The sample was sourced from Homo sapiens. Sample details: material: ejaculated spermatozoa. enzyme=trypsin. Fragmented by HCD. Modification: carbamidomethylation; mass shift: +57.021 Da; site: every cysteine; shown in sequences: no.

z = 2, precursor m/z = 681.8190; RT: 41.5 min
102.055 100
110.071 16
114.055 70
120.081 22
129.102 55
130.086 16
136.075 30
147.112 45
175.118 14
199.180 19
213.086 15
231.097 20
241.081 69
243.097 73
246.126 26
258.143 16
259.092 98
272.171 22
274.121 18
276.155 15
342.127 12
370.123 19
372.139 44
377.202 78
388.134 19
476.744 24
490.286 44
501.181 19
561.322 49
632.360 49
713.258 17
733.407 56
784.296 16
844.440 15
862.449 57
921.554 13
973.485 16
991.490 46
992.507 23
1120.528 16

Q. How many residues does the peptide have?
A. Number of residues: 12.

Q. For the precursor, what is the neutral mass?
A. The neutral mass is 1361.623 Da, from (m/z − 1.00728) × 2.

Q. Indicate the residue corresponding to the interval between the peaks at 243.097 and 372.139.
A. That is a gap of 129.042, so it matches glutamate (E) (residue mass 129.043).

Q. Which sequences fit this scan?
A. (ac)-AEEEETAALTEK
P(correct): 99%

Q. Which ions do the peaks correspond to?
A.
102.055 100 imm(E)
110.071 16 unknown
114.055 70 b1
120.081 22 unknown
129.102 55 y1-H2O
130.086 16 y1-NH3
136.075 30 unknown
147.112 45 y1
175.118 14 unknown
199.180 19 unknown
213.086 15 ET-H2O internal
231.097 20 ET internal
241.081 69 EE-H2O internal
243.097 73 b2
246.126 26 unknown
258.143 16 y2-H2O
259.092 98 EE internal
272.171 22 unknown
274.121 18 unknown
276.155 15 y2
342.127 12 unknown
370.123 19 EEE-H2O internal
372.139 44 b3
377.202 78 y3
388.134 19 EEE internal
476.744 24 unknown
490.286 44 y4
501.181 19 b4
561.322 49 y5
632.360 49 y6
713.258 17 b6-H2O
733.407 56 y7
784.296 16 b7-H2O
844.440 15 y8-H2O
862.449 57 y8
921.554 13 unknown
973.485 16 y9-H2O
991.490 46 y9
992.507 23 unknown
1120.528 16 y10

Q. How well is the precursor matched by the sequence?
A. Taking 681.8172 as the calculated m/z, the error equals +2.7 ppm.

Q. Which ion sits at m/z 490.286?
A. The peak at m/z 490.286 belongs to y4, i.e. the last 4 residues (LTEK), charge 1+.

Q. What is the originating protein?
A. Adenylate kinase 7 (AK7, Q96M32), residues 2 to 13.

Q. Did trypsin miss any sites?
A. No, none.